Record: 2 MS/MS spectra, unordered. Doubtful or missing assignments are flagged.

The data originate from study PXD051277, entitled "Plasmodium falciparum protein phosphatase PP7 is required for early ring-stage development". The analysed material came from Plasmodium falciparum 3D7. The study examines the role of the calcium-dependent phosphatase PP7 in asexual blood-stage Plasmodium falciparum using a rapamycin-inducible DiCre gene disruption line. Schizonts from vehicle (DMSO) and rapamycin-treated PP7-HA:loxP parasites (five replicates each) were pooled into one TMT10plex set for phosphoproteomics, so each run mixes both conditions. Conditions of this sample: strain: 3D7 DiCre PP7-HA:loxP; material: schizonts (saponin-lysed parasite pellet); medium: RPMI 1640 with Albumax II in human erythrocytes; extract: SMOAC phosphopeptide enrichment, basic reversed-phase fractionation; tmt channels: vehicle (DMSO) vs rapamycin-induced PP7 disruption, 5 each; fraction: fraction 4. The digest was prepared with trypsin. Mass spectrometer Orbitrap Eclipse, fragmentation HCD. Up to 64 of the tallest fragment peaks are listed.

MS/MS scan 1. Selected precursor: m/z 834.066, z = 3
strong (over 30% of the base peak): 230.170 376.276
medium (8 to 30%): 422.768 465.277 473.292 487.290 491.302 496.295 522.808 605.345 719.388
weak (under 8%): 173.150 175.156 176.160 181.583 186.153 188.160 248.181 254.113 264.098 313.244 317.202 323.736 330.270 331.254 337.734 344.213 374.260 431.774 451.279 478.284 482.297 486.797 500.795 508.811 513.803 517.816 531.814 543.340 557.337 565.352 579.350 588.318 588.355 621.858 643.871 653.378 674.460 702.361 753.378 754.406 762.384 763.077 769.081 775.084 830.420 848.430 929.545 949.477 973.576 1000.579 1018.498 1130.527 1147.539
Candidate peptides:
1. [TMT6plex]-SK[TMT6plex]TS[Phospho]EALES[Phospho]TENNDK[TMT6plex] 0.75
2. [TMT6plex]-SK[TMT6plex]T[Phospho]SEALES[Phospho]TENNDK[TMT6plex] 0.20
The site of the modification is ambiguous.
Explained peaks for the leading candidate: 230.170: intact tag, 317.202: b(1), 337.734: b(2)^2, 376.276: y(1), 422.768: b(4)-H3PO4^2, 473.292: y(2)-H2O, 487.290: b(5)-H3PO4^2, 491.302: y(2), 522.808: b(6)-H3PO4^2, 579.350: b(7)-H3PO4^2, 588.318: y(3)-NH3, 605.345: y(3), 643.871: b(8)-H3PO4^2, 674.460: b(2), 702.361: y(4)-NH3, 719.388: y(4), 830.420: y(5)-H2O, 848.430: y(5), 949.477: y(6), 973.576: b(5)-H3PO4, 1018.498: y(7)-H3PO4, 1147.539: y(8)-H3PO4

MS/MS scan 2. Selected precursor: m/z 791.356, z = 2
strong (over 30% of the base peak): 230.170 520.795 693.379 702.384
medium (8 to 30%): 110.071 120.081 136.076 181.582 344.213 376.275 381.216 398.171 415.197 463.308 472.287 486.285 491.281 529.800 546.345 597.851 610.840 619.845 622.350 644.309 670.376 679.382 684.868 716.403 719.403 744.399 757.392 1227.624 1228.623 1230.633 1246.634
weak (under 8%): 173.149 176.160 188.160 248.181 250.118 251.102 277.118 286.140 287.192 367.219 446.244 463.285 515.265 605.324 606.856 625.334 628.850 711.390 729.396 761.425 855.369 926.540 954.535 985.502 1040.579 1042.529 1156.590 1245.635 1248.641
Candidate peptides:
1. [TMT6plex]-GGFNRPLS[Phospho]PT[Phospho]F 0.99
Explained peaks: 120.081: immonium F, 230.170: intact tag, 287.192: b(1), 344.213: b(2), 381.216: b(5)^2, 463.285: a(3), 486.285: b(7)^2, 491.281: b(3), 520.795: b(8)-H3PO4^2, 605.324: b(4), 744.399: b(5)-NH3, 761.425: b(5), 954.535: b(7)-NH3, 1040.579: b(8)-H3PO4